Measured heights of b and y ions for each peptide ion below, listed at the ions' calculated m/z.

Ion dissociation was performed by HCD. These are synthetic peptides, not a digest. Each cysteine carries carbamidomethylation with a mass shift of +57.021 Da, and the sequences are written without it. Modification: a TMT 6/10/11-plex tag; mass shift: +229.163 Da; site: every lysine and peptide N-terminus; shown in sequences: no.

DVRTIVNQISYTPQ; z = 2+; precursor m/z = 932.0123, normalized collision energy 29
147.076	12	y1
244.129	100	y2
345.177	12	y3
514.309	2	b7²⁺
578.338	13	b8²⁺
634.880	13	b9²⁺
678.396	21	b10²⁺
759.917	14	y13²⁺
810.451	27	b12²⁺
814.498	1	b5
913.567	1	b6
1027.610	1	b7
1155.668	2	b8
1268.752	2	b9
1355.784	2	b10
1518.828	4	y13
1619.895	5	b12

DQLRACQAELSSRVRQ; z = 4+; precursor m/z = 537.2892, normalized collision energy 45
147.076	24	y1
303.178	8	y2
345.197	100	b1
371.724	22	b4²⁺
402.246	13	y3
407.243	19	b5²⁺
423.251	20	y7²⁺
473.256	92	b2
487.258	50	b6²⁺
523.291	16	y9²⁺
551.287	81	b7²⁺
558.347	12	y4
558.634	17	y14³⁺
582.304	9	b13³⁺
586.340	25	b3
586.806	44	b8²⁺
587.320	60	y10²⁺
601.320	13	y15³⁺
615.326	8	b14³⁺
651.327	79	b9²⁺
667.336	9	y11²⁺
702.854	10	y12²⁺

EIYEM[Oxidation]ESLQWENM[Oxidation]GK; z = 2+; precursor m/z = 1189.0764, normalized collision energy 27
359.213	50	b1
433.297	50	y2
472.297	100	b2
635.360	50	b3
694.376	50	y4
764.403	100	b4
1009.497	50	y6